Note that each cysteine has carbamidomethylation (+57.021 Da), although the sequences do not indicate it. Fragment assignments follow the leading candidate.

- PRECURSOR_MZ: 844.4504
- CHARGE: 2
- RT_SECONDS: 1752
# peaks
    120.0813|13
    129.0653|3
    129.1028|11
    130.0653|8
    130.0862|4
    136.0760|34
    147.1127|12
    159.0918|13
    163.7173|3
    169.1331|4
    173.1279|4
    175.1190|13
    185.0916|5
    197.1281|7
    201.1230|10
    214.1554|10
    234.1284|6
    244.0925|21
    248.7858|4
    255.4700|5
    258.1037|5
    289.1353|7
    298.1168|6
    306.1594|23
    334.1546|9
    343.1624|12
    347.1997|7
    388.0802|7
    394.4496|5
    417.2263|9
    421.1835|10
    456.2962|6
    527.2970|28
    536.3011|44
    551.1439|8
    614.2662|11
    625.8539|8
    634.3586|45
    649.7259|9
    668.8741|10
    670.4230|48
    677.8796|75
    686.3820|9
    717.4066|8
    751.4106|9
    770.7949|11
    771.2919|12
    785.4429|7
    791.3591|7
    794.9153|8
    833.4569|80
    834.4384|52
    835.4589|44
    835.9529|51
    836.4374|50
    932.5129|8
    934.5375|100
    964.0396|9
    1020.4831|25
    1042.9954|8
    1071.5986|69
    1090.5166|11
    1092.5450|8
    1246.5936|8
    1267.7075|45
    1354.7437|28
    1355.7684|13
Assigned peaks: 120.0813 immonium F; 136.0760 immonium Y; 159.0918 immonium W; 169.1331 PV-CO internal; 175.1190 y1; 185.0916 SP internal; 197.1281 PV internal; 306.1594 a2; 334.1546 b2; 347.1997 y3; 421.1835 b3; 527.2970 y9-H2O^2; 536.3011 y9^2; 625.8539 y11-NH3^2; 634.3586 y11^2; 668.8741 y12-H2O^2; 670.4230 y6; 677.8796 y12^2; 751.4106 y13^2; 835.4589 prec-H2O^2; 835.9529 prec-NH3^2; 934.5375 y8; 1071.5986 y9; 1267.7075 y11; 1354.7437 y12
Best hit: WFSPVHTYPLLATR
P(correct): 99%
Other possibilities: none
Share of listed intensity explained: 59%
Protein's organism: Homo sapiens
Residues whose order the peaks leave open: P4-V5, T7-Y8, P9-L11, A12-T13

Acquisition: Organism: Homo sapiens. Experimental condition: run type: fraction series; strain: Hep3B; material: cells; health: hepatocellular carcinoma; method: Q Exactive, data-dependent LC-MS/MS; fraction: fraction 22. The data were collected using HCD fragmentation.